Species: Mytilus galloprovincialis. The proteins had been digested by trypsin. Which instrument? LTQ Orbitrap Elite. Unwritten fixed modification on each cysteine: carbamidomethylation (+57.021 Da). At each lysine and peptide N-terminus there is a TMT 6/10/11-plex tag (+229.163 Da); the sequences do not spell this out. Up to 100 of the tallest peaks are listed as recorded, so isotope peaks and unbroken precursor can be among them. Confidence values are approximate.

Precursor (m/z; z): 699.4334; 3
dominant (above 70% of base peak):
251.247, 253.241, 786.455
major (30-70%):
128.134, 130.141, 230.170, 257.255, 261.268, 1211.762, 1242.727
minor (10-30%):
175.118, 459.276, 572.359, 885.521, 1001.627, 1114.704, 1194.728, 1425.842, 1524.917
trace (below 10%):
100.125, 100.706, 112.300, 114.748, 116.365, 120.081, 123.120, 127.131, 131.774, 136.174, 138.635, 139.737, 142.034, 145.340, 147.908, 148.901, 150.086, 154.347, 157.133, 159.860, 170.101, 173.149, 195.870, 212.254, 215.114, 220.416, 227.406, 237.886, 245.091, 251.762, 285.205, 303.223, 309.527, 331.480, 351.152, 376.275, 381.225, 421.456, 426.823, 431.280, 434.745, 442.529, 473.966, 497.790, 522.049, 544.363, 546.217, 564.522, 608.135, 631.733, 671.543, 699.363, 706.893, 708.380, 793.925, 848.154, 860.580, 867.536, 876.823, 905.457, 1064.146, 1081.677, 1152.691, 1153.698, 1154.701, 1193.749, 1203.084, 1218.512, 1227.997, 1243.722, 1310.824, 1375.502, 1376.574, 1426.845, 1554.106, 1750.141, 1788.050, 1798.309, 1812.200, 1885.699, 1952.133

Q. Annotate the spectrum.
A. 127.131: reporter; 128.134: reporter; 130.141: reporter; 175.118: y1+; 215.114: y2-NH3+; 230.170: cleaved tag; 303.223: a1+; 431.280: a3+; 459.276: b3+; 544.363: a4+; 572.359: b4+; 786.455: b6+; 867.536: b13-H2O++; 885.521: b7+; 1001.627: y7+; 1114.704: y8+; 1152.691: b10+; 1153.698: b10+ isotope; 1154.701: b10+ 2nd isotope; 1193.749: y9-H2O+; 1194.728: y9-NH3+; 1211.762: y9+; 1310.824: y10+; 1425.842: y11+; 1426.845: y11+ isotope; 1524.917: y12+

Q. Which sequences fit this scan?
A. TGAIVDVPIGKEILGR, probability 99%

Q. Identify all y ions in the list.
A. y1, y7, y8, y9, y10, y11 and y12.

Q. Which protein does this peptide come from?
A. ATP synthase subunit alpha (MGAL_10B056553, A0A8B6CRC1), residues 132 to 147.

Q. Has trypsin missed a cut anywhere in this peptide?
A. Number missed: 1, directly after K11.